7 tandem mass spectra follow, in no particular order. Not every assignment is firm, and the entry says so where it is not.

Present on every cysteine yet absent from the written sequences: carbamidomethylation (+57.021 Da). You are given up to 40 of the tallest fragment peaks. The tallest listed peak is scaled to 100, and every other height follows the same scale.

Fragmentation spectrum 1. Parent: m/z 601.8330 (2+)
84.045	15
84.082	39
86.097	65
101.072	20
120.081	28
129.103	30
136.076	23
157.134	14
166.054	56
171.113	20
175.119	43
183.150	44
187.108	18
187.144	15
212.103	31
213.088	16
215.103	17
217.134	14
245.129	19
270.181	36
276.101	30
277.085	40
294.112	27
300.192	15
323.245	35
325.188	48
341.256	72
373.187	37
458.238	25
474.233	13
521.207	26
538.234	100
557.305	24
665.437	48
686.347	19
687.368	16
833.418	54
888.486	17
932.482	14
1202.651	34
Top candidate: KLVPNIPFQM(+15.99) - 0.85
Calculated monoisotopic mass: 1201.6529 Da; Share of listed intensity explained: 56%; Taxon: Sordaria macrospora; Measured neutral mass: 1201.651 Da; Termini: one end was not made by the enzyme
Peak assignments:
mz,ion
538.23,y4
341.26,b3
86.10,imm L/I
166.05,y1
325.19,int. PNI
665.44,b6
277.09,y2-NH3
84.08,imm K-NH3
373.19,int. PFQ
323.25,b3-H2O
276.10,y2-H2O
120.08,imm F
294.11,y2
521.21,y4-NH3
101.07,imm Q
84.05,imm Q-NH3
474.23,y4-CH4SO

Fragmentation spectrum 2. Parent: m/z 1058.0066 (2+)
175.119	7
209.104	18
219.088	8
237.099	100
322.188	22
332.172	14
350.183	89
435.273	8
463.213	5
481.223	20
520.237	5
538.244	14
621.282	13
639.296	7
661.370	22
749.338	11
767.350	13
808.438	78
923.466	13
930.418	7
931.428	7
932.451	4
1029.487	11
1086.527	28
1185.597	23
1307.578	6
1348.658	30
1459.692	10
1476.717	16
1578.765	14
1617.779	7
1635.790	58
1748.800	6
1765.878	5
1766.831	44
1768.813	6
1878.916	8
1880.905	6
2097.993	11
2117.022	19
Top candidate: (+27.99)-AHLMGTQYVYDFPELFR - 0.85
Calculated monoisotopic mass: 2113.9931 Da; Share of listed intensity explained: 79%; Taxon: Sordaria macrospora; Measured neutral mass: 2113.999 Da
Peak assignments:
mz,ion
237.10,b2
350.18,b3
808.44,y6
1348.66,y10
1086.53,y8
1185.60,y9
322.19,y2
661.37,y5
481.22,b4
209.10,a2
1476.72,y11
332.17,b3-H2O
538.24,b5
621.28,b6-H2O
923.47,y7
767.35,b7
749.34,b7-H2O
1029.49,b9
1459.69,y11-NH3
1878.92,y15
435.27,y3
219.09,b2-H2O
639.30,b6
175.12,y1
931.43,b8 iso1
930.42,b8
1617.78,y13-NH3
1307.58,b11
1748.80,y14-NH3
520.24,b5-H2O
463.21,b4-H2O

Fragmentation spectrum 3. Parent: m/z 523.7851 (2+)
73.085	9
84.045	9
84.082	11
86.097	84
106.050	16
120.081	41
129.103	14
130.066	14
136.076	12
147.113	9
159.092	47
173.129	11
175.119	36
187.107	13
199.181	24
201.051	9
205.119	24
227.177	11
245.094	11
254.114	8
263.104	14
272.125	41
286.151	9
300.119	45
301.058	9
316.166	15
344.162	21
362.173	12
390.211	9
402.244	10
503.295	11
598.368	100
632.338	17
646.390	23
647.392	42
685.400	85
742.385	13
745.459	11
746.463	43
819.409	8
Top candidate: FS(+27.99)VSPVVQR - 0.45 / (+27.99)-FSVSPVVQR - 0.45
The doubt is over which residue is modified.
Taxon: Sordaria macrospora; Measured neutral mass: 1045.556 Da
Peak assignments, taking the likeliest candidate:
mz,ion
598.37,y5
685.40,y6
120.08,imm F
175.12,y1
344.16,b3-H2O
263.10,b2
362.17,b3
245.09,b2-H2O
402.24,y3
84.05,imm Q-NH3
286.15,y2-NH3

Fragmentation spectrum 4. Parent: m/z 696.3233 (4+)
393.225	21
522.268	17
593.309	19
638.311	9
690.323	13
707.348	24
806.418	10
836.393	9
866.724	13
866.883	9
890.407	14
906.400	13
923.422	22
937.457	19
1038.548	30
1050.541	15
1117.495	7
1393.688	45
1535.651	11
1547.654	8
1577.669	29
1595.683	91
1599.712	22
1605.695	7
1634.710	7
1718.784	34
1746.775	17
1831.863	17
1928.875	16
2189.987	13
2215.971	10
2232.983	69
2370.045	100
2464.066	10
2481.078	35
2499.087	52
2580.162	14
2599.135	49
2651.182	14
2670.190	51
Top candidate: no reliable match
Measured neutral mass: 2781.264 Da

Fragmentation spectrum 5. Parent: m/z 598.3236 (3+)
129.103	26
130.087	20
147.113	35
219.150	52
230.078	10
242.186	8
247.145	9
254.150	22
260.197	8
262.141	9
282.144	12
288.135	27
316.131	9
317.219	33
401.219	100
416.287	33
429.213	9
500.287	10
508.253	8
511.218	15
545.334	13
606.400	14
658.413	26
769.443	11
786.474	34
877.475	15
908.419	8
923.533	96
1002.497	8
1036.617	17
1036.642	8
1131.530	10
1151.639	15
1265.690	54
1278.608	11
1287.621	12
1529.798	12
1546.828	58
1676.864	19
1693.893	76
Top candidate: VFD(-18.01)ALNDIHQLEVGIK - 0.85
Calculated monoisotopic mass: 1791.9519 Da; Share of listed intensity explained: 72%; Taxon: Sordaria macrospora; Measured neutral mass: 1791.949 Da
Peak assignments:
mz,ion
923.53,y8
1693.89,y15
1546.83,y14
1265.69,y11
219.15,a2
147.11,y1
786.47,y7
317.22,y3
416.29,y4
129.10,y1-H2O
658.41,y6
130.09,y1-NH3
1676.86,y15-NH3
1036.62,y9
1151.64,y10
545.33,y5
282.14,int. D(-18.01)AL
1529.80,y14-NH3
769.44,y7-NH3
230.08,int. ND
316.13,int. FD(-18.01)A
247.15,b2
429.21,int. FD(-18.01)AL
508.25,int. HQLE
242.19,y2-H2O
260.20,y2

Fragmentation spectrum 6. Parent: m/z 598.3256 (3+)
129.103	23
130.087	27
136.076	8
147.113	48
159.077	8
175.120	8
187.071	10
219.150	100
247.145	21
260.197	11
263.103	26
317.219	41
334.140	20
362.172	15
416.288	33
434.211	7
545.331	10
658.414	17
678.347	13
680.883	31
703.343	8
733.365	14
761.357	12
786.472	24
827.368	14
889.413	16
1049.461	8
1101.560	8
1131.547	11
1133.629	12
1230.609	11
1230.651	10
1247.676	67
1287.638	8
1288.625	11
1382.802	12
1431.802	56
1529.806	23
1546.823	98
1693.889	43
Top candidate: VFDALND(-18.01)IHQLEVGIK - 0.85
Calculated monoisotopic mass: 1791.9519 Da; Share of listed intensity explained: 82%; Taxon: Sordaria macrospora; Measured neutral mass: 1791.955 Da
Peak assignments:
mz,ion
219.15,a2
1546.82,y14
1247.68,y11
1431.80,y13
147.11,y1
1693.89,y15
317.22,y3
416.29,y4
680.88,y12++
130.09,y1-NH3
263.10,int. FD
786.47,y7
129.10,y1-H2O
1529.81,y14-NH3
247.15,b2
334.14,int. FDA
658.41,y6
362.17,b3
1133.63,y10
260.20,y2
545.33,y5
1230.65,y11-NH3
187.07,int. DA
159.08,int. DA-CO

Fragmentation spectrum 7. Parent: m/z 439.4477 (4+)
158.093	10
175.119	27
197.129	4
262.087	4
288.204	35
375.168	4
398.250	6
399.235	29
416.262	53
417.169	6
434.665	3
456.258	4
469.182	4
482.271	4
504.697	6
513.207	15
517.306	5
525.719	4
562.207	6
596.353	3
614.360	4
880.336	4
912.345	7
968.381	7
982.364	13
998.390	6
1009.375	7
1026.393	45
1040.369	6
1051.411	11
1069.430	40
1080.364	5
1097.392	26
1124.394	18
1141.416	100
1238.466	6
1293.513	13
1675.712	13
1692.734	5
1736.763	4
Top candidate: TCLLEQENDPTQLR with a calcium ion in place of two protons (+37.947 Da); the site is not settled - 0.90
Taxon: Sordaria macrospora; Measured neutral mass: 1753.762 Da
Peak assignments:
mz,ion
1141.42,b9
416.26,y3
1026.39,b8
288.20,y2
399.24,y3-NH3
175.12,y1
1124.39,b9-NH3
158.09,y1-NH3
1009.38,b8-NH3
912.35,b7
1238.47,b10
398.25,y3-H2O
998.39,a8
517.31,y4
262.09,b2
375.17,b3
614.36,y5
596.35,y5-H2O

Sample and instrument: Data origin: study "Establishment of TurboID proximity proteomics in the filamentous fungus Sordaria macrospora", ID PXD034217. The specimen is from Sordaria macrospora. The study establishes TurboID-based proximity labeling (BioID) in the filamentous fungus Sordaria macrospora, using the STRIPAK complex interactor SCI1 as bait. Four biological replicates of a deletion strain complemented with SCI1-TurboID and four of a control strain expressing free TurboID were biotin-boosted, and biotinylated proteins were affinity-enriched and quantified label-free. Experimental condition: material: mycelium; medium: Sordaria Westergaard's medium with 50 nM biotin and 40 mg/L arginine; time: 4 days growth; treatment: biotin boost 10 µM, 30 min; extract: biotin affinity purification (Strep-Tactin). Peptides were generated by digestion with trypsin. The measurements were made on Q Exactive HF. Fragments with a clear isotope pattern were recalculated as singly charged ions.